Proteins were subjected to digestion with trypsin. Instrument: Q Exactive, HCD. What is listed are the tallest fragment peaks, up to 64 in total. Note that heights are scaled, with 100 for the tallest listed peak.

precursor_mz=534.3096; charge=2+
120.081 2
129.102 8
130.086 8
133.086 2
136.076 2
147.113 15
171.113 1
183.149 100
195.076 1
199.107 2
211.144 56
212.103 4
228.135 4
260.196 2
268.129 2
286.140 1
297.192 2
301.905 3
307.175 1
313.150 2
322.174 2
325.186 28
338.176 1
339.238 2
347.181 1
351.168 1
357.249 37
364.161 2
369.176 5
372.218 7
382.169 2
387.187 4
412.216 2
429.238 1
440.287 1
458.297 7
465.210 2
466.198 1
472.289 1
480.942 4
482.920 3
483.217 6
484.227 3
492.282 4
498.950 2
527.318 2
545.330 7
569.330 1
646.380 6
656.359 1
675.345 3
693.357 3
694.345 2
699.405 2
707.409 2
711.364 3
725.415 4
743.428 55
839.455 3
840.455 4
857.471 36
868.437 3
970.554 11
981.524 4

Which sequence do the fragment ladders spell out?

Precursor: m/z 534.3096; charge: 2+; neutral mass: 1066.605 Da.

y ions read from the C-terminal end; the starting point is water plus a proton (19.018):
y1 147.113: +128.095 = K
y2 260.196: +113.083 = L/I
y3 357.249: +97.053 = P
y4 458.297: +101.048 = T
y5 545.330: +87.033 = S
y6 646.380: +101.050 = T
y7 743.428: +97.048 = P
y8 857.471: +114.043 = N
y9 970.554: +113.083 = L/I
From the last y ion up to MH+: 97.06 = P

b series, reading in from the N-terminus, initial value a proton (1.007):
b2 211.144: +210.137 = maybe L/I + P; order not shown
b3 325.186: +114.042 = N
b 711.364: +386.178 = residues left unassigned
From the last b ion up to MH+ less water: 338.24 = residues left unassigned

The matched sequence, PLNPTSTPIK, has a theoretical mass of 1066.602 Da. Note that the steps do not separate L from I.

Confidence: 0.99
Assigned peaks:
y1-H2O+	129.102
y1-NH3+	130.086
y1+	147.113
int(PT-CO)	171.113
a2+	183.149
int(PT)	199.107
b2+	211.144
int(NP)	212.103
int(LN)	228.135
y2+	260.196
int(PTS-H2O)	268.129
int(PTS)	286.140
a3+	297.192
b3-H2O+	307.175
int(NPT)	313.150
b3+	325.186
y3-H2O+	339.238
y3+	357.249
y7++	372.218
int(PTST)	387.187
y8++	429.238
y4-H2O+	440.287
y4+	458.297
y5-H2O+	527.318
y5+	545.330
y6+	646.380
b7-H2O+	693.357
b7-NH3+	694.345
b7+	711.364
y7-H2O+	725.415
y7+	743.428
y8-H2O+	839.455
y8+	857.471
y9+	970.554